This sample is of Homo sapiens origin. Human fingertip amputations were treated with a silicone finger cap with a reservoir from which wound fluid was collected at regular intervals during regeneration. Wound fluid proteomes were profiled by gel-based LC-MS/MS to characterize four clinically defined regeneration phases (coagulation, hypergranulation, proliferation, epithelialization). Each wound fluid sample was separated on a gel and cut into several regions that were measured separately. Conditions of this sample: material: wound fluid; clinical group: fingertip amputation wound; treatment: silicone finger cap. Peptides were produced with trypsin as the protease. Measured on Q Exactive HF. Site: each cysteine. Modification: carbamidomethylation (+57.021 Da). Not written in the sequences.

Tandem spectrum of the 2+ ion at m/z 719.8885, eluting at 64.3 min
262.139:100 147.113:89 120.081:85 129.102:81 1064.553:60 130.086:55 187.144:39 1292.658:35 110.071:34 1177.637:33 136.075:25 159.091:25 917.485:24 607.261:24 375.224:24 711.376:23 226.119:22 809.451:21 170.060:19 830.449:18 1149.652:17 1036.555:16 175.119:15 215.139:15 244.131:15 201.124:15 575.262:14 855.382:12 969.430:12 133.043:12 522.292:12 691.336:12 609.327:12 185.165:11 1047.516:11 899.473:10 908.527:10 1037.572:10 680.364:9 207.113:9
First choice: [+43.0058]-VLNNKFASFIDK, probable, 85%
Monoisotopic mass: 1437.7616 Da; Precursor mass error: +0.6 ppm; Share of listed intensity explained: 66%; Observed mass: 1437.762 Da
What each peak is:
262.139:100(y2) 147.113:89(y1) 120.081:85(imm(F)) 129.102:81(y1-H2O) 1064.553:60(b9) 130.086:55(y1-NH3) 187.144:39(unassigned) 1292.658:35(b11) 110.071:34(unassigned) 1177.637:33(b10) 136.075:25(unassigned) 159.091:25(unassigned) 917.485:24(b8) 607.261:24(unassigned) 375.224:24(y3) 711.376:23(p-NH3^2+) 226.119:22(unassigned) 809.451:21(unassigned) 170.060:19(unassigned) 830.449:18(b7) 1149.652:17(unassigned) 1036.555:16(a9) 175.119:15(unassigned) 215.139:15(unassigned) 244.131:15(y2-H2O) 201.124:15(unassigned) 575.262:14(unassigned) 855.382:12(unassigned) 969.430:12(unassigned) 133.043:12(unassigned) 522.292:12(y4) 691.336:12(unassigned) 609.327:12(y5) 185.165:11(unassigned) 1047.516:11(b9-NH3) 899.473:10(b8-H2O) 908.527:10(unassigned) 1037.572:10(unassigned) 680.364:9(y6) 207.113:9(unassigned)